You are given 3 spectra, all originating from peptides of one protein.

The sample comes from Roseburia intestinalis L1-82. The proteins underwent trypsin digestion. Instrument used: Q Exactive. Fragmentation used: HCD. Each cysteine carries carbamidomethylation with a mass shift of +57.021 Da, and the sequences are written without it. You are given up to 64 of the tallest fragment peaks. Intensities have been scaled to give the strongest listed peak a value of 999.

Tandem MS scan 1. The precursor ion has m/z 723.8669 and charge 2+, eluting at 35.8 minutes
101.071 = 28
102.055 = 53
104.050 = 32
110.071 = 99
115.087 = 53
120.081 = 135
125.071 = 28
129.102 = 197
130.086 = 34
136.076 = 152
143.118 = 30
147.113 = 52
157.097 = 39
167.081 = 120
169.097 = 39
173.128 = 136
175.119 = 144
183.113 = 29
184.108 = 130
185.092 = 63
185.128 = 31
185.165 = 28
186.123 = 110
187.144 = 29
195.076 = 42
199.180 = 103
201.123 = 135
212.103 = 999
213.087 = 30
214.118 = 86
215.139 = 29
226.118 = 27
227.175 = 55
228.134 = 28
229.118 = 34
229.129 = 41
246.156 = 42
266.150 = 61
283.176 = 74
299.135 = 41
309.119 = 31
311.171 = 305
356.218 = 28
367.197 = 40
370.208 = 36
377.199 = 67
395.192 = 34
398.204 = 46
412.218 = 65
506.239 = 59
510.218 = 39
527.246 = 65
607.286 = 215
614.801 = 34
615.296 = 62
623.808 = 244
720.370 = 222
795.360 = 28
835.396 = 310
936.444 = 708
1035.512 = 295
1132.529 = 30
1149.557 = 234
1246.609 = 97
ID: LSPNVTDITEMAR
Confidence in the match: high
Ion assignments:
101.071 = 28 [n/a]
102.055 = 53 [Imm-E]
104.050 = 32 [n/a]
110.071 = 99 [n/a]
115.087 = 53 [n/a]
120.081 = 135 [n/a]
125.071 = 28 [n/a]
129.102 = 197 [n/a]
130.086 = 34 [n/a]
136.076 = 152 [n/a]
143.118 = 30 [n/a]
147.113 = 52 [n/a]
157.097 = 39 [internal SP-CO]
167.081 = 120 [internal SP-H2O]
169.097 = 39 [n/a]
173.128 = 136 [a2]
175.119 = 144 [y1]
183.113 = 29 [b2-H2O]
184.108 = 130 [internal PN-CO]
185.092 = 63 [internal SP]
185.128 = 31 [n/a]
185.165 = 28 [n/a]
186.123 = 110 [internal NV-CO]
187.144 = 29 [internal IT-CO]
195.076 = 42 [n/a]
199.180 = 103 [n/a]
201.123 = 135 [b2]
212.103 = 999 [internal PN]
213.087 = 30 [n/a]
214.118 = 86 [internal NV]
215.139 = 29 [internal IT]
226.118 = 27 [n/a]
227.175 = 55 [n/a]
228.134 = 28 [n/a]
229.118 = 34 [internal DI]
229.129 = 41 [y2-NH3]
246.156 = 42 [y2]
266.150 = 61 [n/a]
283.176 = 74 [n/a]
299.135 = 41 [internal SPN]
309.119 = 31 [n/a]
311.171 = 305 [internal PNV]
356.218 = 28 [n/a]
367.197 = 40 [n/a]
370.208 = 36 [n/a]
377.199 = 67 [y3]
395.192 = 34 [b4-NH3]
398.204 = 46 [internal SPNV]
412.218 = 65 [b4]
506.239 = 59 [y4]
510.218 = 39 [n/a]
527.246 = 65 [internal PNVTD]
607.286 = 215 [y5]
614.801 = 34 [y11-H2O^2+]
615.296 = 62 [y11-NH3^2+]
623.808 = 244 [y11^2+]
720.370 = 222 [y6]
795.360 = 28 [n/a]
835.396 = 310 [y7]
936.444 = 708 [y8]
1035.512 = 295 [y9]
1132.529 = 30 [y10-NH3]
1149.557 = 234 [y10]
1246.609 = 97 [y11]

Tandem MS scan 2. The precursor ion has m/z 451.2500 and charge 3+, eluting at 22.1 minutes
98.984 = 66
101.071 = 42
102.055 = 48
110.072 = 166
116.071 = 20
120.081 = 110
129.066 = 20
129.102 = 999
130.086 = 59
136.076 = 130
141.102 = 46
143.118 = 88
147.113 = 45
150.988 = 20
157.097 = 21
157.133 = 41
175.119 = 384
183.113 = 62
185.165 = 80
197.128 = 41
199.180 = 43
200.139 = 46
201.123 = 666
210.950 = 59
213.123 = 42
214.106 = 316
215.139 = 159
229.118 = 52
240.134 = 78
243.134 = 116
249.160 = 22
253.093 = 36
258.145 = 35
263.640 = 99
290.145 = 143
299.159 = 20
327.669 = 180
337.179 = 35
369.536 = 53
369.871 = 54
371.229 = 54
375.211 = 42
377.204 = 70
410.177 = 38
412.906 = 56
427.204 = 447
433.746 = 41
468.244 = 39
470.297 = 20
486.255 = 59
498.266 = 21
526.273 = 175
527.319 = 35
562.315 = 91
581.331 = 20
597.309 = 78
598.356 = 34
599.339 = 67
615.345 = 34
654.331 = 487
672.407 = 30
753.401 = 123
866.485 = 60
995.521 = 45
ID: DIKELVGAVHDR
Confidence in the match: high
Ion assignments:
98.984 = 66 [n/a]
101.071 = 42 [internal GA-CO]
102.055 = 48 [Imm-E]
110.072 = 166 [Imm-H]
116.071 = 20 [n/a]
120.081 = 110 [n/a]
129.066 = 20 [internal GA]
129.102 = 999 [internal VG-CO]
130.086 = 59 [n/a]
136.076 = 130 [n/a]
141.102 = 46 [n/a]
143.118 = 88 [n/a]
147.113 = 45 [n/a]
150.988 = 20 [n/a]
157.097 = 21 [internal VG]
157.133 = 41 [n/a]
175.119 = 384 [y1]
183.113 = 62 [n/a]
185.165 = 80 [n/a]
197.128 = 41 [n/a]
199.180 = 43 [n/a]
200.139 = 46 [n/a]
201.123 = 666 [a2]
210.950 = 59 [n/a]
213.123 = 42 [n/a]
214.106 = 316 [y3^2+]
215.139 = 159 [internal EL-CO]
229.118 = 52 [b2]
240.134 = 78 [internal KE-H2O]
243.134 = 116 [internal EL]
249.160 = 22 [n/a]
253.093 = 36 [internal HD]
258.145 = 35 [internal KE]
263.640 = 99 [y4^2+]
290.145 = 143 [y2]
299.159 = 20 [y5^2+]
327.669 = 180 [y6^2+]
337.179 = 35 [n/a]
369.536 = 53 [n/a]
369.871 = 54 [n/a]
371.229 = 54 [internal IKE]
375.211 = 42 [y10^3+]
377.204 = 70 [y7^2+]
410.177 = 38 [y3-NH3]
412.906 = 56 [y11^3+]
427.204 = 447 [y3]
433.746 = 41 [y8^2+]
468.244 = 39 [b4-H2O]
470.297 = 20 [internal KELV]
486.255 = 59 [b4]
498.266 = 21 [y9^2+]
526.273 = 175 [y4]
527.319 = 35 [n/a]
562.315 = 91 [y10^2+]
581.331 = 20 [b5-H2O]
597.309 = 78 [y5]
598.356 = 34 [n/a]
599.339 = 67 [b5]
615.345 = 34 [n/a]
654.331 = 487 [y6]
672.407 = 30 [n/a]
753.401 = 123 [y7]
866.485 = 60 [y8]
995.521 = 45 [y9]

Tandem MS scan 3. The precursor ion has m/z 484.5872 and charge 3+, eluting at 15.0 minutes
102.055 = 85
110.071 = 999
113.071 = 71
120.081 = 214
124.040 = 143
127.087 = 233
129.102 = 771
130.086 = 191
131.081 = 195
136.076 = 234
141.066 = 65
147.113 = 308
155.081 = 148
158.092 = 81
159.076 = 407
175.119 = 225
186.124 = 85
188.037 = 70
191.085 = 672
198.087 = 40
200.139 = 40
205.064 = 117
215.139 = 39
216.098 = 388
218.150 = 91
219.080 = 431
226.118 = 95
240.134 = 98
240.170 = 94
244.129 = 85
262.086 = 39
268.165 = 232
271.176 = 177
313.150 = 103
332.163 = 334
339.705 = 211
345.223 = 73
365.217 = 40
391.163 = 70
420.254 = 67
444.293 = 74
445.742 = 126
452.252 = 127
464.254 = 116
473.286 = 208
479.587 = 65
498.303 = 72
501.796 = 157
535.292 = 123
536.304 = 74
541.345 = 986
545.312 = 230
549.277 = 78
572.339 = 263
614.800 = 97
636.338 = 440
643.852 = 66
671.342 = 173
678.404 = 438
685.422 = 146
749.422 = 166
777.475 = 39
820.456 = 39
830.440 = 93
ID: TGGM[Oxidation]SGPAVHPVAVR
Confidence in the match: high
Ion assignments:
102.055 = 85 [n/a]
110.071 = 999 [Imm-H]
113.071 = 71 [n/a]
120.081 = 214 [n/a]
124.040 = 143 [n/a]
127.087 = 233 [internal GP-CO]
129.102 = 771 [n/a]
130.086 = 191 [n/a]
131.081 = 195 [a2]
136.076 = 234 [n/a]
141.066 = 65 [b2-H2O]
147.113 = 308 [n/a]
155.081 = 148 [internal GP]
158.092 = 81 [y1-NH3]
159.076 = 407 [b2]
175.119 = 225 [y1]
186.124 = 85 [n/a]
188.037 = 70 [n/a]
191.085 = 672 [n/a]
198.087 = 40 [b3-H2O]
200.139 = 40 [n/a]
205.064 = 117 [internal GM[Oxidation]]
215.139 = 39 [n/a]
216.098 = 388 [b3]
218.150 = 91 [n/a]
219.080 = 431 [n/a]
226.118 = 95 [internal GPA]
240.134 = 98 [n/a]
240.170 = 94 [n/a]
244.129 = 85 [n/a]
262.086 = 39 [internal GGM[Oxidation]]
268.165 = 232 [internal PAV]
271.176 = 177 [y5^2+]
313.150 = 103 [internal SGPA]
332.163 = 334 [n/a]
339.705 = 211 [y6^2+]
345.223 = 73 [y3]
365.217 = 40 [n/a]
391.163 = 70 [n/a]
420.254 = 67 [n/a]
444.293 = 74 [y4]
445.742 = 126 [n/a]
452.252 = 127 [n/a]
464.254 = 116 [n/a]
473.286 = 208 [y9^2+]
479.587 = 65 [n/a]
498.303 = 72 [n/a]
501.796 = 157 [y10^2+]
535.292 = 123 [n/a]
536.304 = 74 [y11-H2O^2+]
541.345 = 986 [y5]
545.312 = 230 [y11^2+]
549.277 = 78 [n/a]
572.339 = 263 [n/a]
614.800 = 97 [n/a]
636.338 = 440 [n/a]
643.852 = 66 [n/a]
671.342 = 173 [n/a]
678.404 = 438 [y6]
685.422 = 146 [n/a]
749.422 = 166 [n/a]
777.475 = 39 [y7]
820.456 = 39 [n/a]
830.440 = 93 [n/a]

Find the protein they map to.
Dihydroorotate dehydrogenase (pyrD, C7G705).

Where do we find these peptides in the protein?
LSPNVTDITEMAR (164-176), TGGMSGPAVHPVAVR (210-224), DIKELVGAVHDR (291-302).

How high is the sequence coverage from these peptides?
13%, that is 40 of 302 residues.